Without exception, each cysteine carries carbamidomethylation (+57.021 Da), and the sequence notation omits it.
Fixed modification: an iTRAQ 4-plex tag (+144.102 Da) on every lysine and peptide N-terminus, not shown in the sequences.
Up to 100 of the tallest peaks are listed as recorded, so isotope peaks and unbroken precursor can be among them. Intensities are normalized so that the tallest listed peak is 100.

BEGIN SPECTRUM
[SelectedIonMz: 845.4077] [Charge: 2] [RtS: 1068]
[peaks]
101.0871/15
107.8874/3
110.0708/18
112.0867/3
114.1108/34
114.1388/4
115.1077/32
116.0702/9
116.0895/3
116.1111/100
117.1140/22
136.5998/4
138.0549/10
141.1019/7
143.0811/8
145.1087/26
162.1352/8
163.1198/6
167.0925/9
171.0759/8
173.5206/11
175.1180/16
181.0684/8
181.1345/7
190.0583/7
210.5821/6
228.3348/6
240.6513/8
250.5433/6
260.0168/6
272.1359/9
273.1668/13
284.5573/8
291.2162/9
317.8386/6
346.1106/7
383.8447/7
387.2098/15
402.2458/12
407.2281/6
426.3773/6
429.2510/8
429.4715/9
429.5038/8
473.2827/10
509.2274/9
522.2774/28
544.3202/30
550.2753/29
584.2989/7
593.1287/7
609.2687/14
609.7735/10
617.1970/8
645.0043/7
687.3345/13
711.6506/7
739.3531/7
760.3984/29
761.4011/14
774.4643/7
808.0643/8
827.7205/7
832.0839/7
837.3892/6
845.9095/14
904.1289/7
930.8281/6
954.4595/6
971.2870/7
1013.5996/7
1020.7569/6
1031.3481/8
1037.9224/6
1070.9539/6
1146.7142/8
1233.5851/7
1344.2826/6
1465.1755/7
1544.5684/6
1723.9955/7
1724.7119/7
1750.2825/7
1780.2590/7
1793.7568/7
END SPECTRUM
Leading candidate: QNYHQDSEAAINR
Estimated probability: 99%
Formula: C67[13C]3H108N23[15N]O25; Calculated monoisotopic mass: 1688.7988 Da; Neutral mass: 1688.801 Da
Fragment assignments: 175.12: y1; 402.25: y3; 473.28: y4; 544.32: y5; 760.40: y7; 273.17: b1; 387.21: b2; 550.28: b3; 687.33: b4; 509.23: b7(2+); 609.27: b9(2+); 272.14: y2-NH3; 522.28: a3; 110.07: imm(H); 112.09: imm(R-NH3); 145.11: intact tag; 114.11: reporter; 115.11: reporter; 116.11: reporter; 117.11: reporter; 609.77: b9(2+) M+1; 761.40: y7 M+1

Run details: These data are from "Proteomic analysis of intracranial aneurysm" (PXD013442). The biological source of the sample is Homo sapiens. Recorded for this sample: material: brain vessel tissue; groups in itraq mix: control and three intracranial aneurysm subgroups (pooled). Protein digestion was performed with trypsin. Mass spectrometer: LTQ Orbitrap. Fragmentation method: HCD.